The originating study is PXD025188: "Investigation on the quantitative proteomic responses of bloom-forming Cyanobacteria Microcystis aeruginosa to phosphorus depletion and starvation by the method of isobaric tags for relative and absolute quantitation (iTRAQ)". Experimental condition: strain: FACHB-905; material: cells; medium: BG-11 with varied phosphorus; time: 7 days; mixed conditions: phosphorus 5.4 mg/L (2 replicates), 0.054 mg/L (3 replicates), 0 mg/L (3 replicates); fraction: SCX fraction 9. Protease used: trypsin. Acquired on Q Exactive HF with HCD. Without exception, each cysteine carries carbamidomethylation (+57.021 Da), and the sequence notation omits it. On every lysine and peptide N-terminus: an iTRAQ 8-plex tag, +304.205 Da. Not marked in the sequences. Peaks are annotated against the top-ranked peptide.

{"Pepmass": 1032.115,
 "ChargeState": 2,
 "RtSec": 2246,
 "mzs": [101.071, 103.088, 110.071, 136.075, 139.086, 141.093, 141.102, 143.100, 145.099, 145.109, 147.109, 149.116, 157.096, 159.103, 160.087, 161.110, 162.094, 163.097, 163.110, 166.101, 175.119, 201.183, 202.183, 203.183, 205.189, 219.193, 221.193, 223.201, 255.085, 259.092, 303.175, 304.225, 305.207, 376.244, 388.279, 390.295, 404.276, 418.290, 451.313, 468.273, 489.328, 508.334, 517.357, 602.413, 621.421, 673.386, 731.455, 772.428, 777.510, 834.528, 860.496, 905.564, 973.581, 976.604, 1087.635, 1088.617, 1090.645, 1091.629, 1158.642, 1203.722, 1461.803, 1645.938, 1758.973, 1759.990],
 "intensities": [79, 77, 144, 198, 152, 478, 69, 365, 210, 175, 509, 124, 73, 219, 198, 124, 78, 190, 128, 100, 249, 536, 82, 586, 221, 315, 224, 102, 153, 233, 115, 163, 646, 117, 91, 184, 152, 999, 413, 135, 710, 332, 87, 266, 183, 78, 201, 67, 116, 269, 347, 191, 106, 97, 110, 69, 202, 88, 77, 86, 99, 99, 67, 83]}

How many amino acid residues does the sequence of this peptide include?
15 amino acid residues.

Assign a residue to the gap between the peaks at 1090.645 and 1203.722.
The two peaks differ by 113.077; this matches leucine or isoleucine (L/I), residue mass 113.084.

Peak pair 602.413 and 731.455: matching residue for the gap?
It works out to 129.042, which fits glutamate (E) (residue mass 129.043).

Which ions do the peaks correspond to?
390.295 a1
418.290 b1
451.313 y1
489.328 b2
508.334 y2
602.413 b3
621.421 y3
731.455 b4
777.510 y5
834.528 y6
860.496 b5
905.564 y7
973.581 b6
976.604 y8
1087.635 b7
1090.645 y9
1158.642 b8
1203.722 y10
1461.803 y12
1645.938 y14

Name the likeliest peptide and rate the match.
LAIEEINAAGGVLGK
Match confidence: firm, 99%

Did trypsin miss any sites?
No site was missed.

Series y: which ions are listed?
y1, y2, y3, y5, y6, y7, y8, y9, y10, y12 and y14.

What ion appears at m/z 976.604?
The peak at m/z 976.604 belongs to y8, i.e. the last 8 residues (AAGGVLGK), charge 1+.